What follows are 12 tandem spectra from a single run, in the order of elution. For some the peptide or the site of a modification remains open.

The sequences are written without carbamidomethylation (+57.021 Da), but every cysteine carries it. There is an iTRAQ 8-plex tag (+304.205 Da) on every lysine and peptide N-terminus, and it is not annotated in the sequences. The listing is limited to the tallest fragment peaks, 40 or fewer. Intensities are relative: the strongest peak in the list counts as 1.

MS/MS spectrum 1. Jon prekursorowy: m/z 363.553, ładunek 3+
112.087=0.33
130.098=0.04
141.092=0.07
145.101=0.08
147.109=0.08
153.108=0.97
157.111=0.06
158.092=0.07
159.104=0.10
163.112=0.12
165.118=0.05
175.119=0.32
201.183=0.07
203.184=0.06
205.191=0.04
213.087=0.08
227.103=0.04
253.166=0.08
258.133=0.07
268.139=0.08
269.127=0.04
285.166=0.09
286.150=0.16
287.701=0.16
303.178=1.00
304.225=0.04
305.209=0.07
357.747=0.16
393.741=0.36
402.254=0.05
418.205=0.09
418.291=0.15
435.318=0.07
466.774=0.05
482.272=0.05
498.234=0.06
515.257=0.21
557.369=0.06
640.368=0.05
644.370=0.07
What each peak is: no ion series assigned
Candidate sequences: none found
Observed mass: 1087.637 Da

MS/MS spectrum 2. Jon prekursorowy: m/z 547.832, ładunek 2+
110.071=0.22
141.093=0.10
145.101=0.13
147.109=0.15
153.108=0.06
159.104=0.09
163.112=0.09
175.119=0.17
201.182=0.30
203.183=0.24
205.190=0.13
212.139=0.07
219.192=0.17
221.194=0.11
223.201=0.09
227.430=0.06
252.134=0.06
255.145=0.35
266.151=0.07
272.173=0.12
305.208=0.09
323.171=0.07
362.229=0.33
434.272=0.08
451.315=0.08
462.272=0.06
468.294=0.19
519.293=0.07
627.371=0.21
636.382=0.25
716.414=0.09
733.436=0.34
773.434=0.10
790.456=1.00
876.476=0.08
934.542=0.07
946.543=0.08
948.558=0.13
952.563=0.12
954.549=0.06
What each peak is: 175.119: y1 +R, 272.173: y2 +P, 468.294: y4 +PV, 636.382: y6 +PA, 733.436: y7 +P, 362.229: b1 +G, 627.371: b4 +PPA, 255.145: y2-NH3, 716.414: y7-NH3, 266.151: internal PPA, 462.272: internal PPAPV
Candidate sequences:
1. GPPAPVPR [medium]
Observed mass: 1093.649 Da

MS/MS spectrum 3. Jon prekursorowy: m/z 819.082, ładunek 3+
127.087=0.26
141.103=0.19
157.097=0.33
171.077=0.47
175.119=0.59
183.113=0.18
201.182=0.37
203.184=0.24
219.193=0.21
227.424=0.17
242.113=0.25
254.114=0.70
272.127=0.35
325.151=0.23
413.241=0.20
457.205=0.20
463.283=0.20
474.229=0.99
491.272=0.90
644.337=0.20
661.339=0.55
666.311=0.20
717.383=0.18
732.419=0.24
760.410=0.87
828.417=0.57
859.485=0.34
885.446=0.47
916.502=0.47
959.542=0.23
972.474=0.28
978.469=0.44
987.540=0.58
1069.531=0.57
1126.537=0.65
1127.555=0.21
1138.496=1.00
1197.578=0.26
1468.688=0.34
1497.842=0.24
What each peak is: no ion series assigned
Candidate sequences: unknown
Observed mass: 2454.224 Da

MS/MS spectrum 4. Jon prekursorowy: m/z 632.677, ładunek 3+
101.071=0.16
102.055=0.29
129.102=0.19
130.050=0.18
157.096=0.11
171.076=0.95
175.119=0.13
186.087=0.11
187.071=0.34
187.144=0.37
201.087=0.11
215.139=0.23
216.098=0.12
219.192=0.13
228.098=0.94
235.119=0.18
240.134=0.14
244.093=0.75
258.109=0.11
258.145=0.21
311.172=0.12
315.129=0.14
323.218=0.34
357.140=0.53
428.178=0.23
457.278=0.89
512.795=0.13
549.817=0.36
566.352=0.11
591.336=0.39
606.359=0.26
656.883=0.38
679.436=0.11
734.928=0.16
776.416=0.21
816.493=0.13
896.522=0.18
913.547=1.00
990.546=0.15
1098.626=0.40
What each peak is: no ion series assigned
Candidate sequences: unidentified
Observed mass: 1895.009 Da

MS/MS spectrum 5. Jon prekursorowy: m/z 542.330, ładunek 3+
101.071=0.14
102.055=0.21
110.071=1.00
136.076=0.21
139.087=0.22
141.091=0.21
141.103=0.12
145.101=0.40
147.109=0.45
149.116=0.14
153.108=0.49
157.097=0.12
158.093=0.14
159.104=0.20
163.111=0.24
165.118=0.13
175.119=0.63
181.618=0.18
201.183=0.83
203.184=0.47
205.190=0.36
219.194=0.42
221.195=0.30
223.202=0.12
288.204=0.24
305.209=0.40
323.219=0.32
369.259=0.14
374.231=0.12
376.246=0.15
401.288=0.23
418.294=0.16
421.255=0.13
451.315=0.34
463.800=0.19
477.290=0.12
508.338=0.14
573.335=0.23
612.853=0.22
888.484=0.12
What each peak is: 175.119: y1 +R, 288.204: y2 +I, 401.288: y3 +L, 573.335: y5 +GD, 888.484: y8 +SLD, 369.259: b1++ +K, 612.853: b6++, 158.093: y1-NH3
Candidate sequences:
1. KSLDGDLIR [medium]
2. KSLDGDLLR [very low]
Leucine and isoleucine cannot be told apart here.
Observed mass: 1623.968 Da

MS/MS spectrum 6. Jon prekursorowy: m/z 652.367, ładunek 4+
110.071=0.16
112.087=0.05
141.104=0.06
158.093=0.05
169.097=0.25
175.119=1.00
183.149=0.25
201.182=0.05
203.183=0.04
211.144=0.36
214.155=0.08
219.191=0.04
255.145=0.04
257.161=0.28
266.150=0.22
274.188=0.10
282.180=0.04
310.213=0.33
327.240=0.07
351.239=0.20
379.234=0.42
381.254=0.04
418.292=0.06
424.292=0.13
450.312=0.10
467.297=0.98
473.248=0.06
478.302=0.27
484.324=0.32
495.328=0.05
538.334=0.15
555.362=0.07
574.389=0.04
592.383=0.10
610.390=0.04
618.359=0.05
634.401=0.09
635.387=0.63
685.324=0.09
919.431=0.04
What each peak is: 175.119: y1 +R, 473.248: y4 +NPS, 685.324: y6 +PD, 919.431: y8 +PH, 418.292: b1 +I, 574.389: b5++, 158.093: y1-NH3, 110.071: imm H, 112.087: imm R-NH3
Candidate sequences:
1. ITVPKPLDSQPHPDNPSR [low]
Observed mass: 2605.439 Da

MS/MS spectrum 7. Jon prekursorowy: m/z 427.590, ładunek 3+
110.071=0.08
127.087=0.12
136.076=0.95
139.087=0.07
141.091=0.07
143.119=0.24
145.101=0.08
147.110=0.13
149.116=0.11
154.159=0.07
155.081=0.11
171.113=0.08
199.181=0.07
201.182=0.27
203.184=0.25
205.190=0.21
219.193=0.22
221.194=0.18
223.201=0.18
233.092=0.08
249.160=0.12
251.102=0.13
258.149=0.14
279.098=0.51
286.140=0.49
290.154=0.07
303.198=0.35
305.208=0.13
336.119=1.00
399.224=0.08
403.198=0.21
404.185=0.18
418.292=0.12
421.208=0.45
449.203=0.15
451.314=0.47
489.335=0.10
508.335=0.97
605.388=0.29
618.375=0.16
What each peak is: no ion series assigned
Candidate sequences: none found
Observed mass: 1279.748 Da

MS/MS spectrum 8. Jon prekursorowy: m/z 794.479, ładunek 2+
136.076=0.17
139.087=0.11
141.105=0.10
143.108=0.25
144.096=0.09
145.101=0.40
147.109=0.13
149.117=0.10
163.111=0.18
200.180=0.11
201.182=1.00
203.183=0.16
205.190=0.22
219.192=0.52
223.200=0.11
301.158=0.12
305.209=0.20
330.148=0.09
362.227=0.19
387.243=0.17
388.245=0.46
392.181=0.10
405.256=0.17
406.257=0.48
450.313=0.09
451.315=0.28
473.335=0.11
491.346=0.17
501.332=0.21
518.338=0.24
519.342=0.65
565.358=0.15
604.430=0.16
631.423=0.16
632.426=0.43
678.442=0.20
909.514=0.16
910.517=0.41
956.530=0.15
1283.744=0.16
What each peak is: 451.315: y1 +K, 956.530: y5, 406.257: b1 +T, 519.342: b2 +L, 632.426: b3 +L, 501.332: b2-H2O, 491.346: a2, 604.430: a3, 305.209: whole tag
Candidate sequences:
1. TLLFETQK [very low]
Observed mass: 1586.943 Da

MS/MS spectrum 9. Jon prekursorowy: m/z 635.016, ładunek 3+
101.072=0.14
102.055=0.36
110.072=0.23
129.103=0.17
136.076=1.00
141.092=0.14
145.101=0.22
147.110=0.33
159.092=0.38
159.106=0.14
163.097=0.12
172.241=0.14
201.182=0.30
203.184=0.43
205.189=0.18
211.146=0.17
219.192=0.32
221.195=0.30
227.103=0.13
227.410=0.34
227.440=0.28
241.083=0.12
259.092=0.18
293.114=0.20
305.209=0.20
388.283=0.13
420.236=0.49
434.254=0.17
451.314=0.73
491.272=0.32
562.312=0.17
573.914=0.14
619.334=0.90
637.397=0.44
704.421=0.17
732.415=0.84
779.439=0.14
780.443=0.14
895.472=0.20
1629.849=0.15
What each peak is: 451.314: y1 +K, 637.397: y2 +W, 420.236: b1 +D, 491.272: b2 +A, 562.312: b3 +A, 619.334: b4 +G, 732.415: b5 +L, 895.472: b6 +Y, 704.421: a5, 241.083: internal EE-H2O, 259.092: internal EE, 293.114: internal YE, 102.055: imm E, 136.076: imm Y, 159.092: imm W, 305.209: whole tag
Candidate sequences:
1. DAAGLYEEIWK [high]
Mods: only the fixed ones
Observed mass: 1902.026 Da

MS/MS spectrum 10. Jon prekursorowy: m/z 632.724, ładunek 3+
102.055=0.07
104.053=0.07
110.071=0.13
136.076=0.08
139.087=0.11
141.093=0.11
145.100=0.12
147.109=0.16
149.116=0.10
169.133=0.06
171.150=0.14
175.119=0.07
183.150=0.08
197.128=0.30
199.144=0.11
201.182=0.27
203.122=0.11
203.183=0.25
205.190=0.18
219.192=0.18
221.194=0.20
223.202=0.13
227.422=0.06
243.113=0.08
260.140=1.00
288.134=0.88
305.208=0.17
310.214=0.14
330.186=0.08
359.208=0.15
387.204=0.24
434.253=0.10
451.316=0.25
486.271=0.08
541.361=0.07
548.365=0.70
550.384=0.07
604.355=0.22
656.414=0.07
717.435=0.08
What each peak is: no ion series assigned
Candidate sequences: not identified
Observed mass: 1895.150 Da

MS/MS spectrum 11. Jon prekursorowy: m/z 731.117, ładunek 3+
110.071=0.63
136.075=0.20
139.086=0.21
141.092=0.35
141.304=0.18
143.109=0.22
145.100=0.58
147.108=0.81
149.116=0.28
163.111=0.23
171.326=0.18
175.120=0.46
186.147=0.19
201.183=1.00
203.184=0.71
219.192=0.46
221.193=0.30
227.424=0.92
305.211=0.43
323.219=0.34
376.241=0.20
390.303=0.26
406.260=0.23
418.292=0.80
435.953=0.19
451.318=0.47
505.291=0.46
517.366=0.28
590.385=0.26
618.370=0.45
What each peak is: no ion series assigned
Candidate sequences: not identified
Observed mass: 2190.329 Da

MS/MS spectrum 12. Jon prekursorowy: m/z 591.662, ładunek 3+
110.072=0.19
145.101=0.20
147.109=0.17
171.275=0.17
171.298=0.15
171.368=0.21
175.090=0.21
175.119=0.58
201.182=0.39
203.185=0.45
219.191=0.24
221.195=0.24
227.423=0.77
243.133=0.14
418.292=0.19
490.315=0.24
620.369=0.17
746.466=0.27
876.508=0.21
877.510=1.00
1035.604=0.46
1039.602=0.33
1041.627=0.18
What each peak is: no ion series assigned
Candidate sequences: unidentified
Observed mass: 1771.964 Da

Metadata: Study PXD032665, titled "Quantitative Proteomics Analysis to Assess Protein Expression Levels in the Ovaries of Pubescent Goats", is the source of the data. Species of origin: Capra hircus. The proteins were cleaved with trypsin. MS/MS acquired on Q Exactive HF.